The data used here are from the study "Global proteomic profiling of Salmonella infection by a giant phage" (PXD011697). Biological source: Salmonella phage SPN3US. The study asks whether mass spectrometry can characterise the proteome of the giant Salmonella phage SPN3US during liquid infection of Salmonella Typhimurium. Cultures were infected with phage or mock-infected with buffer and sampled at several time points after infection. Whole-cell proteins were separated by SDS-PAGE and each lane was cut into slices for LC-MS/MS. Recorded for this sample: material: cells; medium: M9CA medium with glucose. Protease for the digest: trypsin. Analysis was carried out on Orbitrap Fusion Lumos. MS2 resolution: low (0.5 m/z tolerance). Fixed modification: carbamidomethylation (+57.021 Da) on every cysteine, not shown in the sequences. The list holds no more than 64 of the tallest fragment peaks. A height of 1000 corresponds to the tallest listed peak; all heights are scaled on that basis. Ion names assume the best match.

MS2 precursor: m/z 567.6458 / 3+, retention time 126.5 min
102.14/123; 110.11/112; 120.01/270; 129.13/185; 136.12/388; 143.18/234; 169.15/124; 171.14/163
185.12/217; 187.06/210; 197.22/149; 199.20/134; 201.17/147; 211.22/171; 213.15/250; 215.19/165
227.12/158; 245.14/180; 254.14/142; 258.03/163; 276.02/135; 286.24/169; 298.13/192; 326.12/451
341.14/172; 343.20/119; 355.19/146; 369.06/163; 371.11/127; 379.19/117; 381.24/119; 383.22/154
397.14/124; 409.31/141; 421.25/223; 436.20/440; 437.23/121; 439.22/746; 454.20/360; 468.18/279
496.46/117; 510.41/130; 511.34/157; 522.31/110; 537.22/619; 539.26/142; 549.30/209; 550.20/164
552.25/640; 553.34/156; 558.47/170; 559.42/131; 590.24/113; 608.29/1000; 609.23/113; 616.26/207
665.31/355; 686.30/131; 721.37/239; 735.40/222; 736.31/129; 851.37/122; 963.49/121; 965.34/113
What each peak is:
y3 +FGR	379.19
y4 +G	436.20
y5 +T	537.22
y6 +A	608.29
y7 +I	721.37
b2 +[Delta:H(2)C(2)]-EG	213.15
b3 +I	326.12
b4 +L	439.22
b5 +L	552.25
b6 +I	665.31
b8 +AD	851.37
b14²⁺	735.40
y6-H2O	590.24
b4-H2O	421.25
a2	185.12
a3	298.13
imm. F	120.01
y4+i	437.23
b5+i	553.34
y6+i	609.23
Call: [Delta:H(2)C(2)]-EGILLIADEIATGFGR (90%)
Calculated monoisotopic mass: 1699.9145 Da
Explained intensity: 48%
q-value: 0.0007
Precursor neutral mass: 1699.916 Da
Order not shown by the fragments: E1-G2, A7-D8, G15-R16